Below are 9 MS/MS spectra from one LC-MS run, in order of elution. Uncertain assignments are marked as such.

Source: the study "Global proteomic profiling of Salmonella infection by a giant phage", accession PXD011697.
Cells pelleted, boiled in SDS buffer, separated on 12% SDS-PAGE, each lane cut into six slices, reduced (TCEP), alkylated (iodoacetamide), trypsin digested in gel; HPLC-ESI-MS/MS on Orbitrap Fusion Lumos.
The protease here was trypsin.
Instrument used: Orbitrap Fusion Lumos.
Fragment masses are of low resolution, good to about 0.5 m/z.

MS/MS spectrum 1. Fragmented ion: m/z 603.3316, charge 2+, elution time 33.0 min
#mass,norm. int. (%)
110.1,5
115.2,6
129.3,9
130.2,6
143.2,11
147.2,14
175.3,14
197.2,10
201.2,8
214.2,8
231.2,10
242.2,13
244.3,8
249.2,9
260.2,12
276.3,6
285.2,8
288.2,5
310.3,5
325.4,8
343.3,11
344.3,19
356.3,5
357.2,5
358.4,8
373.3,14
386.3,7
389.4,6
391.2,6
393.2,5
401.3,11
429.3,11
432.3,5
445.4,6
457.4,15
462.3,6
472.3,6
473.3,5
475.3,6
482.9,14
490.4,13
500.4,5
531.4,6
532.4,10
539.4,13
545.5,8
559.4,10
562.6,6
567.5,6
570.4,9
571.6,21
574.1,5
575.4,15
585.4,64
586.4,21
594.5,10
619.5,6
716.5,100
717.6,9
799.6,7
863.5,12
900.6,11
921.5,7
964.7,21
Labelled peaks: 115.2 a2, 129.3 y1-H2O, 143.2 b2, 147.2 y1, 214.2 a3, 242.2 b3, 260.2 y2, 310.3 y5^2, 325.4 b4-H2O, 343.3 b4, 432.3 y7^2, 445.4 y3, 462.3 a5, 472.3 b5-H2O, 482.9 y8^2, 490.4 b5, 532.4 y4, 594.5 precursor-H2O^2, 619.5 y5, 716.5 y6, 717.6 y6 13C, 863.5 y7, 964.7 y8
Proposed sequence: AAVTM[+15.9949]PSSK[+57.0215]LK
Posterior probability: 0.70
Neutral mass: 1204.649 Da

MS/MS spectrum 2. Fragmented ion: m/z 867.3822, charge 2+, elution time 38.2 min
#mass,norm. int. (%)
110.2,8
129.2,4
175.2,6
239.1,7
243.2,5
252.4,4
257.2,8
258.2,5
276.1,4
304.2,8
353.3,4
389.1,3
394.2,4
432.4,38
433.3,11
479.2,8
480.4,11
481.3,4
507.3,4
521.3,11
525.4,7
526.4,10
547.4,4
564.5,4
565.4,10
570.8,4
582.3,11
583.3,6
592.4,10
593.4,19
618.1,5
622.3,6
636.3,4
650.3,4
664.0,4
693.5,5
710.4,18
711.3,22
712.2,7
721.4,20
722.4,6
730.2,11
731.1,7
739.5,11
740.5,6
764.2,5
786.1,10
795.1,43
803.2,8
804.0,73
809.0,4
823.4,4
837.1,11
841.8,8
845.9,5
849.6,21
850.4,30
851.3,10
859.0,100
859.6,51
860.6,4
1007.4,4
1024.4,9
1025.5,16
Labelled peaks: 129.2 y1-H2O, 239.1 b2-H2O, 257.2 b2, 276.1 y2, 353.3 b3-NH3, 432.4 y3, 433.3 y3 13C, 507.3 y8^2, 521.3 b4, 547.4 y4, 622.3 a5, 650.3 b5, 710.4 y5, 721.4 b6, 722.4 b6 13C, 739.5 y12^2, 1007.4 b9-NH3, 1024.4 b9
Proposed sequence: QQIEEATSDYDREK, carrying a sodium ion in place of a proton (+21.982 Da) at an undetermined site
Posterior probability: 0.90
Neutral mass: 1732.750 Da

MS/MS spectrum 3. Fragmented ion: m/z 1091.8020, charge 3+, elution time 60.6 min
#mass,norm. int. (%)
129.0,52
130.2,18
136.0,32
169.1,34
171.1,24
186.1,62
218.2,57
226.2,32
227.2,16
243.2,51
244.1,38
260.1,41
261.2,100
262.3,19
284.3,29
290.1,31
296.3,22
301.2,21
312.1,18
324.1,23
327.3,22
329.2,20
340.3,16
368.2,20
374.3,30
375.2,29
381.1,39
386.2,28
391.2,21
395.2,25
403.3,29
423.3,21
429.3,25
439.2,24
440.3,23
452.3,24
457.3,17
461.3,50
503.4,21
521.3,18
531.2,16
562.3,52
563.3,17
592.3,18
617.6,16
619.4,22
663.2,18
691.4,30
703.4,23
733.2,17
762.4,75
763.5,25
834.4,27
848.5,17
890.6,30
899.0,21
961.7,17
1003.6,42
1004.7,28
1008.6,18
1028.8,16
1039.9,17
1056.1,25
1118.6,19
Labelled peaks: 129.0 y1-H2O, 136.0 imm. Y, 169.1 b2-NH3, 186.1 b2, 243.2 b3 or y2-H2O, 261.2 y2, 374.3 y3, 403.3 b4, 461.3 y4, 562.3 y5, 563.3 y5 13C, 691.4 y6, 762.4 y7, 763.5 y7 13C, 848.5 b9-H2O, 890.6 y8, 1003.6 y9, 1004.7 y9 13C
Proposed sequence: GQGC[+57.0215]YATGAGTGIGC[+57.0215]YM[+15.9949]MGN[+0.9840]DELKAETSINK isolated at M+2
Posterior probability: 0.85
Neutral mass: 3272.384 Da (M+2 peak)
Order not shown by the fragments: G1-Q2, G3-C4, Y5-E22, N30-K31

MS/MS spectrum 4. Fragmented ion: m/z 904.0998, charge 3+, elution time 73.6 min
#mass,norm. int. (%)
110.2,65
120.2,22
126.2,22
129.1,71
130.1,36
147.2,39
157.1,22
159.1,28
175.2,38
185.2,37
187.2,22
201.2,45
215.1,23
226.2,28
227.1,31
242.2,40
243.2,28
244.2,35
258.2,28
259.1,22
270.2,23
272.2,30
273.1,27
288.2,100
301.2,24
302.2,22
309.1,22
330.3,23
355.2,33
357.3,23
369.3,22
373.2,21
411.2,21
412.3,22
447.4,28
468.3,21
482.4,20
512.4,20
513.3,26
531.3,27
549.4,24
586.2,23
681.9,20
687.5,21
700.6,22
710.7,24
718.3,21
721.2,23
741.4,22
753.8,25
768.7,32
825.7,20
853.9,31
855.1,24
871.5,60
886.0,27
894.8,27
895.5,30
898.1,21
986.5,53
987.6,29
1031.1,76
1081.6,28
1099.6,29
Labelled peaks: 110.2 imm. H, 157.1 y1-H2O, 159.1 b2, 175.2 y1, 270.2 y2-H2O, 288.2 y2, 687.5 y11^2, 853.9 y14^2 or b15-H2O^2, 871.5 y7, 898.1 precursor-H2O^3, 986.5 y8, 987.6 y8 13C, 1031.1 y17^2, 1081.6 y18^2 or y9-H2O, 1099.6 y9
Proposed sequence: ASENM[+15.9949]TPQEYIGHHLN[+0.9840]NLQLDLR
Posterior probability: 0.95
Precursor mass error: -1.5 ppm
Neutral mass: 2709.278 Da
Order not shown by the fragments: A1-S2, E3-T6, P7-G12, N17-D21

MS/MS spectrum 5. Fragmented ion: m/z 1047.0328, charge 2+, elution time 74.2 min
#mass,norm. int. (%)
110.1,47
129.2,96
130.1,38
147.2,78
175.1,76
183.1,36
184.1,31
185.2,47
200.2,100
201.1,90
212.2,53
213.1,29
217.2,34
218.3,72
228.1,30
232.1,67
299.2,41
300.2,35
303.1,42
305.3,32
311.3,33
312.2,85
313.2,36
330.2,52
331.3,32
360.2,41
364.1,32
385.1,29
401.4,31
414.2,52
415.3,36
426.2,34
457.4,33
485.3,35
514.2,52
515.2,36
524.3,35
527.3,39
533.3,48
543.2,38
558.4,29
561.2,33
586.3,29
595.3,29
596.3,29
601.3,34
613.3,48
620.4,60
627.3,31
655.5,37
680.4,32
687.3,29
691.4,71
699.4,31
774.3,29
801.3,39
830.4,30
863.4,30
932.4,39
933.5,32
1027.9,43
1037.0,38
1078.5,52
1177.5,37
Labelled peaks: 147.2 y1, 200.2 y2-H2O, 218.3 y2, 232.1 b2, 303.1 b3, 305.3 y3, 533.3 y5, 613.3 b6-H2O, 620.4 y6, 691.4 y7, 801.3 b8, 863.4 y9, 1037.0 precursor-H2O^2, 1078.5 y11, 1177.5 y12
Proposed sequence: AC[+57.0215]AQTVLGIVNTGDASIDSAK isolated at M+2
Posterior probability: 0.90
Neutral mass: 2092.051 Da (M+2 peak)
Order not shown by the fragments: A1-C2, Q4-G8, N11-T12, G13-D14, I17-D18

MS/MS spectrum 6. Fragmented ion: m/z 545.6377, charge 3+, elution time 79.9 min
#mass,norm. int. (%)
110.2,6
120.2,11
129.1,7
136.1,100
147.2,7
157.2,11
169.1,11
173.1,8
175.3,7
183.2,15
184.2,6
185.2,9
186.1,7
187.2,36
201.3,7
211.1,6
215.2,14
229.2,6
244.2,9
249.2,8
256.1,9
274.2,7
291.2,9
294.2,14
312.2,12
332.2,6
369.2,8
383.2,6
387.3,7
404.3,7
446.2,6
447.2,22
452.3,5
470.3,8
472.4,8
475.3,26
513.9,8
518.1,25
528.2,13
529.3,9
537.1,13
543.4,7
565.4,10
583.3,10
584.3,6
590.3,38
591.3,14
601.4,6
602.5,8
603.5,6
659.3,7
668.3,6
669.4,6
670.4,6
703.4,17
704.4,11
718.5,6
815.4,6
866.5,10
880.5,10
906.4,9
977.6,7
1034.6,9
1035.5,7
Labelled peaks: 129.1 y1-H2O, 136.1 imm. Y, 147.2 y1, 187.2 a2, 215.2 b2, 274.2 y3-NH3, 291.2 y3, 369.2 b4-H2O, 404.3 y4, 470.3 b5-H2O, 475.3 y5, 518.1 y10^2, 565.4 y11-H2O^2, 583.3 b6-H2O, 590.3 y6, 591.3 y6 13C, 601.4 b6, 703.4 y7, 866.5 y8, 1034.6 y10, 1035.5 y10 13C
Proposed sequence: TLTATLPAYLN[+0.9840]ALSGK
Posterior probability: 0.99
Precursor mass error: -0.9 ppm
Neutral mass: 1633.891 Da
Order not shown by the fragments: T1-L2, T3-L6, P7-A8, S14-G15

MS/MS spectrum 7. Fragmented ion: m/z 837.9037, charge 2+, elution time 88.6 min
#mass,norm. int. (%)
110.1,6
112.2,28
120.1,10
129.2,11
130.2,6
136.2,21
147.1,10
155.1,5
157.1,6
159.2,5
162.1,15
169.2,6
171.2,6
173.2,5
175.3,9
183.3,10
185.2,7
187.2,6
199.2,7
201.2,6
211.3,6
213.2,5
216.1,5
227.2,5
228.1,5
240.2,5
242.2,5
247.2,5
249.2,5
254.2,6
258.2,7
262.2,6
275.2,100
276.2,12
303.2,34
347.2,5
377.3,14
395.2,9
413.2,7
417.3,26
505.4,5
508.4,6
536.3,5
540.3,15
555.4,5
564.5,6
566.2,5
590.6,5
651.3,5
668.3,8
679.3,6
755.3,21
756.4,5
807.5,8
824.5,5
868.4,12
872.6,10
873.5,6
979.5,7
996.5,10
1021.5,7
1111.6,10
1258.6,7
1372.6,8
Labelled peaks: 120.1 imm. F, 129.2 y1-H2O, 136.2 imm. Y, 147.1 y1, 162.1 a1, 258.2 y2-H2O, 275.2 a2, 303.2 b2, 377.3 y3, 417.3 b3, 536.3 a4, 540.3 y4, 668.3 y5, 679.3 b5, 755.3 y6, 756.4 y6 13C, 807.5 b6, 868.4 y7, 996.5 y8, 1111.6 y9, 1258.6 y10, 1372.6 y11
Proposed sequence: [+26.0157]-YLNFDQLSQYTEK
Posterior probability: 0.85
Precursor mass error: -0.5 ppm
Neutral mass: 1673.793 Da
Order not shown by the fragments: Y1-L2, T11-E12

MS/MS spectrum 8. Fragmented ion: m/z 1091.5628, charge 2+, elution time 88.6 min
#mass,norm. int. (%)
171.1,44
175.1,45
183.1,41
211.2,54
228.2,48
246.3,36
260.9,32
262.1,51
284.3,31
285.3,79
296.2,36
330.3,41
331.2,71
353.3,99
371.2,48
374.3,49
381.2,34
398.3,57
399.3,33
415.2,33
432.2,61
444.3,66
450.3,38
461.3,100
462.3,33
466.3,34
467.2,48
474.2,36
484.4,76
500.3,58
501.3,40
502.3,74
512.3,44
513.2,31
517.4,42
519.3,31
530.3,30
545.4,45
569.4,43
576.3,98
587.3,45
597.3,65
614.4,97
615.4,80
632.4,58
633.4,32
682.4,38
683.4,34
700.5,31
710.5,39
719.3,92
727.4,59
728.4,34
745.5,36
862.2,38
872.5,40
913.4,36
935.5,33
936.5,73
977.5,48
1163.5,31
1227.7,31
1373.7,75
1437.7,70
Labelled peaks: 171.1 b2, 228.2 y2-H2O, 246.3 y2, 284.3 b3, 374.3 y3, 381.2 b4-NH3, 398.3 b4, 461.3 y4, 462.3 y4 13C, 545.4 b5, 576.3 y5, 614.4 y11^2 or b6-H2O, 632.4 b6, 719.3 y13^2, 727.4 b7-H2O, 728.4 b7-H2O 13C, 745.5 b7, 936.5 y9, 1227.7 y11, 1437.7 y13
Proposed sequence: IGLNFSLPLYQGGM[+15.9949]VN[+0.9840]SQVK
Posterior probability: 0.70
Competing matches: IGLNFSLPLYQGGM[+15.9949]VNSQ[+0.9840]VK (prob. 0.20)
Neutral mass: 2181.111 Da

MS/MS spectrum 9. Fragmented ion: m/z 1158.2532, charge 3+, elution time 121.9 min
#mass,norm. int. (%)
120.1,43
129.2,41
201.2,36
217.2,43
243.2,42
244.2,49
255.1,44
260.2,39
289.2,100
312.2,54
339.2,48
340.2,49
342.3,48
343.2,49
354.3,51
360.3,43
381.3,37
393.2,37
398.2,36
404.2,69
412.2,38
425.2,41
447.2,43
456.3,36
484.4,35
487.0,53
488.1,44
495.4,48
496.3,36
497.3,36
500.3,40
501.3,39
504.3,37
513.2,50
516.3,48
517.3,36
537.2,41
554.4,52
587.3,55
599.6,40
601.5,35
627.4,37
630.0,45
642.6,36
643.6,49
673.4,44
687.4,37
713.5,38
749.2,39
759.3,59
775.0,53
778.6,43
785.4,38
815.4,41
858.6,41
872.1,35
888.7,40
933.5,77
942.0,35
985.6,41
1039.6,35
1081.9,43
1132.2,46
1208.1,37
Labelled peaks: 129.2 a2, 289.2 y3, 404.2 y4, 517.3 y5, 749.2 b7, 759.3 y7, 872.1 b18^2, 933.5 b9
Proposed sequence: GVDSQVYALAQGNILVGGAGASAGGSSVQVNQLN[+0.9840]GGR
Posterior probability: 0.70
Neutral mass: 3471.738 Da